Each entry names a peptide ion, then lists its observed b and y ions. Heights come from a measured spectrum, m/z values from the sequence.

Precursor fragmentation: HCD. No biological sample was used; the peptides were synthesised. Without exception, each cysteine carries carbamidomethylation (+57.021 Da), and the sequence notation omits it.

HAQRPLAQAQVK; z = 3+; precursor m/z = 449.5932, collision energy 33
[147.113,61] [y1]
[209.103,37] [b2]
[246.181,21] [y2]
[247.135,11] [b4^2+]
[337.162,3] [b3]
[352.204,6] [b6^2+]
[387.722,14] [b7^2+]
[427.758,8] [y8^2+]
[445.277,4] [y4]
[451.751,86] [b8^2+]
[487.270,100] [b9^2+]
[493.263,5] [b4]
[505.809,3] [y9^2+]
[551.299,67] [b10^2+]
[569.838,23] [y10^2+]
[600.833,6] [b11^2+]
[605.357,76] [y11^2+]
[644.373,8] [y6]
[774.437,6] [b7]
[854.509,10] [y8]
[902.495,6] [b8]
[973.533,15] [b9]
[1101.591,6] [b10]

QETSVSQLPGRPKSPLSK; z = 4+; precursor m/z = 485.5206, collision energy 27
[147.113,1] [y1]
[234.145,1] [y2]
[258.108,1] [b2]
[356.217,6] [y10^3+]
[359.156,1] [b3]
[393.912,1] [y11^3+]
[436.598,1] [y12^3+]
[444.282,1] [y4]
[446.188,1] [b4]
[465.609,3] [y13^3+]
[485.296,100] [y9^2+]
[498.631,1] [y14^3+]
[527.642,1] [y15^3+]
[533.822,57] [y10^2+]
[545.257,3] [b5]
[561.325,1] [y16^3+]
[590.364,9] [y11^2+]
[598.323,1] [b17^3+]
[632.289,1] [b6]
[654.393,3] [y12^2+]
[697.909,5] [y13^2+]
[747.444,1] [y14^2+]
[760.347,3] [b7]
[873.431,1] [b8]

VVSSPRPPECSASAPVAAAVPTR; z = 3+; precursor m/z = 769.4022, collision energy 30
[175.119,12] [y1]
[286.176,16] [b3]
[343.203,1] [y7^2+]
[373.219,22] [y3]
[441.264,29] [y9^2+]
[472.288,10] [y4]
[476.782,3] [y10^2+]
[543.325,18] [y5]
[555.274,2] [b10^2+]
[614.362,25] [y6]
[626.362,8] [b6]
[634.309,6] [b12^2+]
[677.825,3] [b13^2+]
[685.399,48] [y7]
[713.343,3] [b14^2+]
[761.870,2] [b15^2+]
[784.468,13] [y8]
[840.922,4] [y17^2+]
[881.520,100] [y9]
[918.973,2] [y18^2+]
[949.510,5] [b9]
[952.557,8] [y10]
[967.494,22] [b20^2+]
[967.499,22] [y19^2+]
[1011.015,32] [y20^2+]
[1016.020,7] [b21^2+]
[1039.589,13] [y11]
[1109.541,3] [b10]
[1196.573,2] [b11]
[1267.610,3] [b12]
[1354.642,3] [b13]
[1425.679,20] [b14]

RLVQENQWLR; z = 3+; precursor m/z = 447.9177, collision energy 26
[175.119,33] [y1]
[249.163,13] [b4^2+]
[270.192,41] [b2]
[288.203,75] [y2]
[301.674,3] [y4^2+]
[369.261,100] [b3]
[370.706,5] [b6^2+]
[434.735,23] [b7^2+]
[474.282,88] [y3]
[497.319,64] [b4]
[584.317,4] [b9^2+]
[602.341,42] [y4]
[626.362,31] [b5]
[716.384,28] [y5]
[740.405,22] [b6]
[845.426,16] [y6]
[868.464,13] [b7]

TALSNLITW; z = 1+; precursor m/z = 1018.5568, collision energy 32
[173.092,18] [b2]
[286.176,29] [b3]
[306.145,16] [y2]
[373.208,12] [b4]
[487.251,47] [b5]
[600.335,100] [b6]
[713.419,13] [b7]

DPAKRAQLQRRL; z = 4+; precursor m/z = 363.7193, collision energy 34
[132.102,1] [y1]
[213.087,1] [b2]
[222.656,1] [y3^2+]
[284.124,1] [b3]
[286.685,1] [y4^2+]
[288.203,1] [y2]
[343.227,1] [y5^2+]
[347.553,3] [y8^3+]
[390.251,20] [y9^3+]
[407.256,1] [y6^2+]
[413.930,100] [y10^3+]
[442.775,5] [y7^2+]
[446.281,36] [y11^3+]
[520.825,1] [y8^2+]
[584.873,1] [y9^2+]
[620.391,1] [y10^2+]
[813.505,1] [y6]

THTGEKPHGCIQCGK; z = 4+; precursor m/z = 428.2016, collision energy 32
[147.113,21] [y1]
[204.134,37] [y2]
[239.114,100] [b2]
[296.816,6] [b8^3+]
[315.823,3] [b9^3+]
[340.162,14] [b3]
[364.165,60] [y3]
[369.166,4] [b10^3+]
[397.183,5] [b4]
[444.720,2] [b8^2+]
[473.230,8] [b9^2+]
[480.213,9] [y8^2+]
[491.231,2] [y13^3+]
[492.223,15] [y4]
[526.226,7] [b5]
[528.739,4] [y9^2+]
[536.917,2] [y14^3+]
[553.246,28] [b10^2+]
[605.308,7] [y5]
[609.788,5] [b11^2+]
[685.819,3] [y12^2+]
[822.360,7] [y7]
[1056.471,2] [y9]

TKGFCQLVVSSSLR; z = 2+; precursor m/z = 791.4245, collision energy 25
[175.119,13] [y1]
[230.150,40] [b2]
[549.299,28] [y5]
[648.367,47] [y6]
[740.901,12] [y13^2+]
[747.436,30] [y7]
[835.413,9] [b7]
[860.520,20] [y8]
[934.482,21] [b8]
[988.579,27] [y9]
[1033.550,10] [b9]
[1148.609,32] [y10]
[1295.678,13] [y11]
[1352.699,100] [y12]

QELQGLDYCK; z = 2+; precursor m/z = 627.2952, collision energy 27
[147.113,13] [y1]
[258.108,25] [b2]
[307.143,22] [y2]
[371.193,19] [b3]
[442.203,7] [y7^2+]
[470.207,27] [y3]
[498.745,7] [y8^2+]
[499.251,5] [b4]
[585.234,34] [y4]
[698.318,10] [y5]
[755.339,100] [y6]
[883.398,26] [y7]
[996.482,46] [y8]
[1107.478,2] [b9]
[1125.525,5] [y9]